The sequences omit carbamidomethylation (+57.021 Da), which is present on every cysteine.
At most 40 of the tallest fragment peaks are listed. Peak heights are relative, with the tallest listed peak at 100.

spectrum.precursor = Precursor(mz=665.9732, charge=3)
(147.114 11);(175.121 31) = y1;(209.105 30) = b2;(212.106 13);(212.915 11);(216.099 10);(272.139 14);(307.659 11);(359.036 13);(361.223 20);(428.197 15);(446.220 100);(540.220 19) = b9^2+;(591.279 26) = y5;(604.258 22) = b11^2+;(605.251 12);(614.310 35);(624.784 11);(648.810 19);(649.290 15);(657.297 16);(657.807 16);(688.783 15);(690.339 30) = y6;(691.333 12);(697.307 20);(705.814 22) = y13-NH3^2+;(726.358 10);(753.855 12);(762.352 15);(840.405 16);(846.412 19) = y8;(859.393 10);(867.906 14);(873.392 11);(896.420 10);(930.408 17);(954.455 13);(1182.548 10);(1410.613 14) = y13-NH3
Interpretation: AHICSHEEDAGVVCAGQR
Conf.: probable, 90%
Other contenders: nothing close
Chemical formula: C79H126N28O29S2; Monoisotopic mass: 1994.8687 Da; Explained intensity: 29%; Species: Homo sapiens; Neutral mass: 1994.898 Da; Residues whose order the peaks leave open: A1-H2, I3-D9, C14-Q17

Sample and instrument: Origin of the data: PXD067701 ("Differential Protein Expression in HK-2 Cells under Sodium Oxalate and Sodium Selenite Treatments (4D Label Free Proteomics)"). This sample is of Homo sapiens origin. Sample details: strain: HK-2; material: cells; treatment: sodium oxalate. Digestion of the proteins employed trypsin. Run on Q Exactive, fragmented with HCD.